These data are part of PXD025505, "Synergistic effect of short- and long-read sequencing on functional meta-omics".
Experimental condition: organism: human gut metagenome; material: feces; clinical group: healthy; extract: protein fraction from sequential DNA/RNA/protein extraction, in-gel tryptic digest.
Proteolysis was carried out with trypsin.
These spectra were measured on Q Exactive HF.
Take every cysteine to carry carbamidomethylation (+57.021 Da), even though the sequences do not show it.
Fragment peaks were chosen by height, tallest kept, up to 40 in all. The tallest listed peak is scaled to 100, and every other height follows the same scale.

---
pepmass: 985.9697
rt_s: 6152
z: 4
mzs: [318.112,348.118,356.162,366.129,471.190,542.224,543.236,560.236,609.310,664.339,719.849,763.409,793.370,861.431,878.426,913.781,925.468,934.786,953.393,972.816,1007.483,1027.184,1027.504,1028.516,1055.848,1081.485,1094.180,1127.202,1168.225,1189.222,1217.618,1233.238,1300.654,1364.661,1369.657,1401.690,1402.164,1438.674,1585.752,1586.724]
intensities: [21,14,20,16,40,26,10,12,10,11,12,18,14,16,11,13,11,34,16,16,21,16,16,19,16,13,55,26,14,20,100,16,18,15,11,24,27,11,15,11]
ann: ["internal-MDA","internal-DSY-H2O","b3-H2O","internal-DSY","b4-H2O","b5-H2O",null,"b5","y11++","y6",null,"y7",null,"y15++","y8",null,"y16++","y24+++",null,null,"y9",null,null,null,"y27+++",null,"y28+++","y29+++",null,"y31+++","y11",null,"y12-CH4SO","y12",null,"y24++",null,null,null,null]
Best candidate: ELMDAVDSYIPNPDREEDKPFLM(ox)PIEDVMTISGR isolated at M+2
ID confidence: tentative
Could also be: ELMDAVDSYIPN(deam)PDREEDKPFLM(ox)PIEDVMTISGR isolated at M+1 (speculative)
Neutral mass: 3939.850 Da (M+2 peak)